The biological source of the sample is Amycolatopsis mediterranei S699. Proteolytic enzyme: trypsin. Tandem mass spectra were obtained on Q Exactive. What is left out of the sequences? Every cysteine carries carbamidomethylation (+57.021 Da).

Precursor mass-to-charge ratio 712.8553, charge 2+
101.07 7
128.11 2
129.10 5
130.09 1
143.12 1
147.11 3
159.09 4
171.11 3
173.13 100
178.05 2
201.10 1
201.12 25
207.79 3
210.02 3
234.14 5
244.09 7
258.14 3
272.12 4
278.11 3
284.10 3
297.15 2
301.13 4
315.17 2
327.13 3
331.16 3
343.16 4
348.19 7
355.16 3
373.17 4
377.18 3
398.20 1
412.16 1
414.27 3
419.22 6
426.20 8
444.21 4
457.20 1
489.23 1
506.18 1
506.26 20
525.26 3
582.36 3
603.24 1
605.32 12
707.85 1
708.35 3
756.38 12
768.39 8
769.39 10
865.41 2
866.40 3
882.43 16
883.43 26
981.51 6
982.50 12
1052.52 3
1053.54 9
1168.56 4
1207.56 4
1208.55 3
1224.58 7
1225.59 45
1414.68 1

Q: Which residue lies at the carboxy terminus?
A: K, that is, lysine.

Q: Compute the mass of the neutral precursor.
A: Multiplying (m/z − 1.00728) by 2 gives a neutral mass of 1423.696 Da.

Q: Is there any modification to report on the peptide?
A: No, there is none to report.

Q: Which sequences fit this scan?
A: TVGDAVNYVSANSK (prob. 99%)

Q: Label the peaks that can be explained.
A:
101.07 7 none
128.11 2 none
129.10 5 y1-18
130.09 1 y1-17
143.12 1 int(AV-28)
147.11 3 y1
159.09 4 none
171.11 3 int(AV)
173.13 100 a2
178.05 2 none
201.10 1 none
201.12 25 b2
207.79 3 none
210.02 3 none
234.14 5 y2
244.09 7 int(GDA)
258.14 3 b3
272.12 4 int(VGD)
278.11 3 int(NY)
284.10 3 none
297.15 2 none
301.13 4 none
315.17 2 none
327.13 3 none
331.16 3 y3-17
343.16 4 int(VGDA)
348.19 7 y3
355.16 3 b4-18
373.17 4 b4
377.18 3 int(VNY)
398.20 1 none
412.16 1 none
414.27 3 none
419.22 6 y4
426.20 8 b5-18
444.21 4 b5
457.20 1 none
489.23 1 y5-17
506.18 1 none
506.26 20 y5
525.26 3 b6-18
582.36 3 none
603.24 1 none
605.32 12 y6
707.85 1 none
708.35 3 none
756.38 12 none
768.39 8 y7
769.39 10 none
865.41 2 y8-17
866.40 3 none
882.43 16 y8
883.43 26 none
981.51 6 y9
982.50 12 none
1052.52 3 none
1053.54 9 none
1168.56 4 none
1207.56 4 y12-17
1208.55 3 none
1224.58 7 y12
1225.59 45 none
1414.68 1 none

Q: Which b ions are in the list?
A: b2, b3, b4 and b5.

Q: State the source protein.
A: Acyl carrier protein (acpP, A0A9R0NU02), residues 68 to 81.

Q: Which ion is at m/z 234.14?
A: m/z 234.14 is assigned as y2, that is, the last 2 residues (SK), charge 1+.